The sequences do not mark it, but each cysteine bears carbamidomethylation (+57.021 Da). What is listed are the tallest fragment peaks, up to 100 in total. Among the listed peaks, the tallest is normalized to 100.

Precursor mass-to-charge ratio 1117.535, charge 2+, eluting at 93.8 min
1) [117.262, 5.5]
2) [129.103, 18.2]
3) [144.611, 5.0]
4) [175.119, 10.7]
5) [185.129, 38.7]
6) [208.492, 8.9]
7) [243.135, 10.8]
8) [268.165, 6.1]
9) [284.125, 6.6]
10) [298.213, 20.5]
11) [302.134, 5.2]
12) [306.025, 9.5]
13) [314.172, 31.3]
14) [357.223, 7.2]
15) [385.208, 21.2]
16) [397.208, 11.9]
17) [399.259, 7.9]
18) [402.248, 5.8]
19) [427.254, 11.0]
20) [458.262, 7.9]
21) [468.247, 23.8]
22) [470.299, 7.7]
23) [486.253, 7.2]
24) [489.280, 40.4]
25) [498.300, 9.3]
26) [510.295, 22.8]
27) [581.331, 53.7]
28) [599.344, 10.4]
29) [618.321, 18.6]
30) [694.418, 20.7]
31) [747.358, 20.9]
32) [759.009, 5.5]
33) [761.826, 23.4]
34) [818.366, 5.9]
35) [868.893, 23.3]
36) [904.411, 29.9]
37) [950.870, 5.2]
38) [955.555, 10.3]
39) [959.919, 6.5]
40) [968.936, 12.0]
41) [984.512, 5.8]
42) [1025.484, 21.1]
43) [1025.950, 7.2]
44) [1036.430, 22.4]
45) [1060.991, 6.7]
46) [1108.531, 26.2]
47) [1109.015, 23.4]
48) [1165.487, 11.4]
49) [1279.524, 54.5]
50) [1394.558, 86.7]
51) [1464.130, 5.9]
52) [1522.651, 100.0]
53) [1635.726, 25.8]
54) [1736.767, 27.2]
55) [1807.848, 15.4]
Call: LALEATIKDNECEEESGGIR
Match confidence: 99%
Other contenders: none
Calculated mass: 2233.0532 Da
Bonds covered: 16 of 19
Measured neutral mass: 2233.055 Da
Order not fixed by the main ion series: C12-E13, G17-I19
Peak identities: {"175.119": "y1+", "402.248": "y4+", "489.280": "y5+", "618.321": "y6+", "747.358": "y7+", "1036.430": "y9+", "1165.487": "y10+", "1279.524": "y11+", "1394.558": "y12+", "1522.651": "y13+", "761.826": "y13++", "1635.726": "y14+", "818.366": "y14++", "1736.767": "y15+", "868.893": "y15++", "1807.848": "y16+", "904.411": "y16++", "968.936": "y17++", "1025.484": "y18++", "1060.991": "y19++", "185.129": "b2+", "298.213": "b3+", "427.254": "b4+", "498.300": "b5+", "599.344": "b6+", "955.555": "b9+", "959.919": "y17-H2O++", "581.331": "b6-H2O+", "694.418": "b7-H2O+", "399.259": "a4+", "470.299": "a5+", "1108.531": "precursor-H2O++", "1109.015": "precursor-NH3++", "243.135": "internal-LE", "284.125": "internal-EAT-H2O", "302.134": "internal-EAT", "314.172": "internal-ALE", "385.208": "internal-ALEA", "458.262": "internal-TIKD"}

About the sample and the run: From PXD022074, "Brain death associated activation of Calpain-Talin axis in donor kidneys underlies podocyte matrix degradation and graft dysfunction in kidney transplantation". The material is from Homo sapiens. Sample details: run type: fraction series; material: kidney cortex biopsy, pooled; fraction: gel slice 06. Digestion: trypsin. The data come from Q Exactive HF.